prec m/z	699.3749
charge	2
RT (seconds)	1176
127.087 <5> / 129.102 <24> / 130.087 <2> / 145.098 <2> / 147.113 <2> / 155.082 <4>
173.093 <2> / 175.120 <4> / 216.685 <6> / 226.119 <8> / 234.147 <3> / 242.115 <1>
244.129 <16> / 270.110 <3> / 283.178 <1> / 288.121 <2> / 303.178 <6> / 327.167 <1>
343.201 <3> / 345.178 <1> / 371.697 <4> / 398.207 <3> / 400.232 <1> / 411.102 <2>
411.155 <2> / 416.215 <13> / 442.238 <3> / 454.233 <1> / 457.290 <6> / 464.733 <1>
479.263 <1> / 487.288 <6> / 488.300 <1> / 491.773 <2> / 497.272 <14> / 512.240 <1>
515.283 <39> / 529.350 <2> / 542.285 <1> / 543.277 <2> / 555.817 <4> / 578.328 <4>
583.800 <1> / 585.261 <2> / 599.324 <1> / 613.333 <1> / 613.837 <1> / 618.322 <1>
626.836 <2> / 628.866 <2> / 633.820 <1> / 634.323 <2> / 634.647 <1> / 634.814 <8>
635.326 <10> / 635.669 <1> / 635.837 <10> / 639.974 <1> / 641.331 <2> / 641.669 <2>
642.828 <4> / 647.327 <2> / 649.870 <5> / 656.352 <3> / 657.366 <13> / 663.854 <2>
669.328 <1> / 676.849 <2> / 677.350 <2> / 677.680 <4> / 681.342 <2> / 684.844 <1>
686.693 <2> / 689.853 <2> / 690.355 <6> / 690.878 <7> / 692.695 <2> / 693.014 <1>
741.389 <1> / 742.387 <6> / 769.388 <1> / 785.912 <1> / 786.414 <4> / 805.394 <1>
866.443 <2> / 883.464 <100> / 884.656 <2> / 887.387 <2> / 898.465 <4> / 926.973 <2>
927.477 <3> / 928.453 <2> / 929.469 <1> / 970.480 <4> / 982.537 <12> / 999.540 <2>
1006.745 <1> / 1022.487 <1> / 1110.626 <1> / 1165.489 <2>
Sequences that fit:
#1 ATDKVPEPKEQR, probability 0.99
Modified residues: none
Molecular formula: C59H100N18O21
Monoisotopic mass: 1396.7310 Da
Matched intensity: 55%
Bond coverage: 9 of 11
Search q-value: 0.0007
Source protein: Protein PRRC2C (Prrc2c, Q3TLH4)
Residues: 2028-2039
Protein's organism: Mus musculus
Measured neutral mass: 1396.735 Da
What each peak is:
  145.10 a2
  155.08 b2-H2O
  173.09 b2
  175.12 y1
  244.13 internal DK
  270.11 b3-H2O
  288.12 b3
  303.18 y2
  327.17 internal TDK-H2O
  343.20 internal DKV
  345.18 internal TDK
  398.21 b4-H2O
  416.22 b4
  442.24 y7(2+)
  487.29 a5
  491.77 y8(2+)
  497.27 b5-H2O
  515.28 b5
  555.82 y9(2+)
  613.33 y10(2+)
  613.84 y10(2+) 13C
  657.37 y5
  663.85 y11(2+)
  741.39 b7
  769.39 y6-NH3
  786.41 y6
  866.44 y7-NH3
  883.46 y7
  982.54 y8
  1110.63 y9

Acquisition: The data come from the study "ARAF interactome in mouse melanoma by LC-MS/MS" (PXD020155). The sample analysed here came from Mus musculus. Experimental condition: strain: NRAS-mutated mouse melanoma cells; material: cultured melanoma cells; medium: HAM F-12 with 10% fetal bovine serum; extract: anti-ARAF immunoprecipitation, on-bead tryptic digest. Digestion enzyme: trypsin. Instrument used: Q Exactive HF-X. Fragmentation used: HCD.